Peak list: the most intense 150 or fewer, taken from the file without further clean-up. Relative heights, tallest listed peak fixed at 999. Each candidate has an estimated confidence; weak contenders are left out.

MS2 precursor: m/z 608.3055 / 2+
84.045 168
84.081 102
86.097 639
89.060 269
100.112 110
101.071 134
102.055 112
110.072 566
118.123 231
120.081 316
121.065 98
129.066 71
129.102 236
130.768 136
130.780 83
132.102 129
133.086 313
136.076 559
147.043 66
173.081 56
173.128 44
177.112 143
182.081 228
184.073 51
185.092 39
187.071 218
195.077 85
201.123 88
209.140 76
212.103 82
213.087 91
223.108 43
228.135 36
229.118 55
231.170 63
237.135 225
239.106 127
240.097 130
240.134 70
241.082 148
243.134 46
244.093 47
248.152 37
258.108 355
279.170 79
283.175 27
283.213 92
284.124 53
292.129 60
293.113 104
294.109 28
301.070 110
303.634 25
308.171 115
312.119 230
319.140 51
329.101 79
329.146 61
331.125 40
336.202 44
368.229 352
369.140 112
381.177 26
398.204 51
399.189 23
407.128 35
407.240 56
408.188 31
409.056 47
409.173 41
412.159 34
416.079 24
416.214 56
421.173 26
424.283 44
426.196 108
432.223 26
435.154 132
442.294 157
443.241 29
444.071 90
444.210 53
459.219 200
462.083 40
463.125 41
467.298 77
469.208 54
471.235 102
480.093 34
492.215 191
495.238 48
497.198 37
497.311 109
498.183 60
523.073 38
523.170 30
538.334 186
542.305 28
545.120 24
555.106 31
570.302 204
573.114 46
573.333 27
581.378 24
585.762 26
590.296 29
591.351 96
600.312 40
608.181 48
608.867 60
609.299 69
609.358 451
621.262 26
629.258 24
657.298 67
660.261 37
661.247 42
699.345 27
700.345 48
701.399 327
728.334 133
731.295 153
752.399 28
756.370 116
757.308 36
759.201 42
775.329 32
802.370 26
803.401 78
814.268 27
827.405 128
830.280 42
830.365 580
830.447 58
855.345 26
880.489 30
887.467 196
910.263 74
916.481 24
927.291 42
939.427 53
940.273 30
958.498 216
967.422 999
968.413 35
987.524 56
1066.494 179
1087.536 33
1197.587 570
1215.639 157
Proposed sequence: QEAGEYAVHVL [very strong]
Modifications: none
Molecular formula: C54H82N14O18
Mass error: +2.7 ppm
Share of listed intensity explained: 47%
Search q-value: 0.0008
Protein match: Filamin-A (FLNA, P21333)
Protein positions: 638-648
Protein's organism: Homo sapiens
Order not fixed by the main ion series: none
Peak labels:
mz,ion
967.422,b9-H2O
86.097,L/I immonium
830.365,b8-H2O
110.072,H immonium
136.076,Y immonium
258.108,b2
368.229,y3
701.399,y6
312.119,b3-NH3
237.135,int. VH
187.071,int. GE
958.498,y9
887.467,y8
538.334,y5
1066.494,b10-H2O
84.045,E-H2O immonium
731.295,b7-H2O
241.082,b2-NH3
101.071,a1
240.097,b2-H2O
132.102,y1
308.171,int. AVH
102.055,E immonium
369.140,b4-NH3
293.113,int. EY
471.235,int. YAVH
467.298,y4
209.140,int. VH-CO
129.066,int. AG
231.170,y2
329.146,b3
498.183,b5-NH3
830.447,y7
407.240,int. AVHV
336.202,int. VHV
661.247,b6-NH3
497.198,b5-H2O
660.261,b6-H2O
968.413,b9-NH3
1087.536,y10
421.173,int. AGEY

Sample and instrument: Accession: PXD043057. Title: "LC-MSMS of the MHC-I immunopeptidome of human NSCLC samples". Sample species: Homo sapiens. Sample details: material: lung tumor tissue; clinical group: non-small cell lung carcinoma; extract: MHC class I immunoprecipitation (W6/32), eluted peptides. Keep in mind that nobody digested this sample with a protease before measuring it. Acquired on orbitrap.